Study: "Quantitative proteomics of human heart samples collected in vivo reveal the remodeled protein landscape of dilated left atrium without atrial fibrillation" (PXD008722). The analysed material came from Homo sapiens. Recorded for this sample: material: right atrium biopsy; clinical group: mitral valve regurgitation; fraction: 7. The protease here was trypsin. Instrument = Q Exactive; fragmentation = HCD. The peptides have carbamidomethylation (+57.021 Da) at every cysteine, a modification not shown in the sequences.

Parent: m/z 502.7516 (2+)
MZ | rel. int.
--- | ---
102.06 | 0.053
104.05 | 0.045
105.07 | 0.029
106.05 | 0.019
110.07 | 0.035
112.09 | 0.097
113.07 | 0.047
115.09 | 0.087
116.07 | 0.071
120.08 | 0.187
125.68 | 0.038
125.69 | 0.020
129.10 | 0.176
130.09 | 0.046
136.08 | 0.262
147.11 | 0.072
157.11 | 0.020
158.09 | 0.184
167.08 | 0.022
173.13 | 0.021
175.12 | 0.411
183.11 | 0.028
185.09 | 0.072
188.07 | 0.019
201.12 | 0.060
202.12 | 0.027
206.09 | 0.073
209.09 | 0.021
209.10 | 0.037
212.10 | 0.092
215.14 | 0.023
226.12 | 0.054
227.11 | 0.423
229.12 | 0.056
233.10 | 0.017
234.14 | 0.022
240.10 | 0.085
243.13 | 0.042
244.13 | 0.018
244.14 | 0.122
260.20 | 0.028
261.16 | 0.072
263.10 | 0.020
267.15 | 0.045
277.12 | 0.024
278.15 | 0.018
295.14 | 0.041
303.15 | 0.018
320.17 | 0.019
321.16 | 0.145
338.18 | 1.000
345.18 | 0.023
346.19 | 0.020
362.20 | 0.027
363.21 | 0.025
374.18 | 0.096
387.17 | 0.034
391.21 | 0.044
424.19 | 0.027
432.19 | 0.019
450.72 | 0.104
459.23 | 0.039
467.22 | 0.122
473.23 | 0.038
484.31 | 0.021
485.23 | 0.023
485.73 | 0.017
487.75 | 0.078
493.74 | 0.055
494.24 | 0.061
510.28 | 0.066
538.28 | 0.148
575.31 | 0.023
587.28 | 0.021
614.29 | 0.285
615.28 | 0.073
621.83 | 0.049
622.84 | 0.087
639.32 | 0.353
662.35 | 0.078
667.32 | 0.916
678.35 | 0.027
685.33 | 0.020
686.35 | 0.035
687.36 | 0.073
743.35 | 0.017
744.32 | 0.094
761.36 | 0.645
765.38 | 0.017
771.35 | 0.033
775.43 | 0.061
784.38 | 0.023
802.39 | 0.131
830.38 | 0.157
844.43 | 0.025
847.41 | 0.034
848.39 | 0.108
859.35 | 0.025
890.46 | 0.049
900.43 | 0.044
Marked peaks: {"y1+": 175.12, "y2+": 338.18, "y3+": 467.22, "y4+": 614.29, "y5+": 761.36, "y6++": 459.23, "b2+": 244.14, "b3+": 391.21, "b4+": 538.28, "b5+": 667.32, "b6+": 830.38, "y1-H2O+": 157.11, "y1-NH3+": 158.09, "y2-H2O+": 320.17, "y2-NH3+": 321.16, "y5-H2O+": 743.35, "y6-NH3+": 900.43, "y6-NH3++": 450.72, "b2-NH3+": 227.11, "b3-NH3+": 374.18, "a3+": 363.21, "a4+": 510.28, "a5+": 639.32, "a6+": 802.39, "parent-H2O++": 493.74, "parent-NH3++": 494.24, "int(FF-CO)": 267.15, "int(FE)": 277.12, "int(FF)": 295.14, "int(FFE)": 424.19, "immonium E": 102.06, "immonium R-NH3": 112.09, "immonium F": 120.08, "immonium Y": 136.08}
Peptide candidates:
1) SRFFEYR 0.99
PTMs: none
Chemical formula: C47H65N13O12
Precursor mass error: +1.1 ppm
Explained intensity: 69%
Cleavages seen: 6 of 6
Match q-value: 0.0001
Source protein: Glycine amidinotransferase, mitochondrial (GATM, P50440)
Location: 188-194
Taxon: Homo sapiens
Measured neutral mass: 1003.489 Da